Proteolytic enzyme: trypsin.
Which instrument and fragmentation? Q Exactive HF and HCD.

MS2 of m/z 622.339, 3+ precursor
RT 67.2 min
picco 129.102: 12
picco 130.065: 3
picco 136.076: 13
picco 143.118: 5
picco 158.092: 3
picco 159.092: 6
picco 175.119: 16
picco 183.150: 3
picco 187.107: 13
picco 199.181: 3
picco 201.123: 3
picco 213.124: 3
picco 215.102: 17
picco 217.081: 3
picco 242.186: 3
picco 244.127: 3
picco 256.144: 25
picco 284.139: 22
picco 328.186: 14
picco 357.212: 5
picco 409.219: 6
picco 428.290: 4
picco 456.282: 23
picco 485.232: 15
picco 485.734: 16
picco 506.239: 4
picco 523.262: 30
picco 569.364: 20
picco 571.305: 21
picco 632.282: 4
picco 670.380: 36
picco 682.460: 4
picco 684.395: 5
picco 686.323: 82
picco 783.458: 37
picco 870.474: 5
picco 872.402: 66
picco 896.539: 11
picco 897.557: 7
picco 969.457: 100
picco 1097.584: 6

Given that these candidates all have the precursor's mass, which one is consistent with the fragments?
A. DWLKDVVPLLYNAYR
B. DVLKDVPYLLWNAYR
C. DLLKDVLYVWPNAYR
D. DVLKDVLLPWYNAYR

Candidate D. The number of matched b and y ions is 4 for A, 8 for B, 4 for C and 14 for D.

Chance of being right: 0.99
Ions assigned: 136.076 = immonium Y, 158.092 = y1-NH3, 159.092 = immonium W, 175.119 = y1, 187.107 = a2, 215.102 = b2, 242.186 = int. LK, 244.127 = int. KD, 256.144 = int. PW-CO, 284.139 = int. PW, 328.186 = b3, 357.212 = int. LKD, 409.219 = y3, 456.282 = b4, 485.232 = y7^2, 485.734 = y7^2 M+1, 506.239 = y4-NH3, 523.262 = y4, 571.305 = b5, 632.282 = int. PWYNA, 670.380 = b6, 686.323 = y5, 783.458 = b7, 872.402 = y6, 896.539 = b8, 969.457 = y7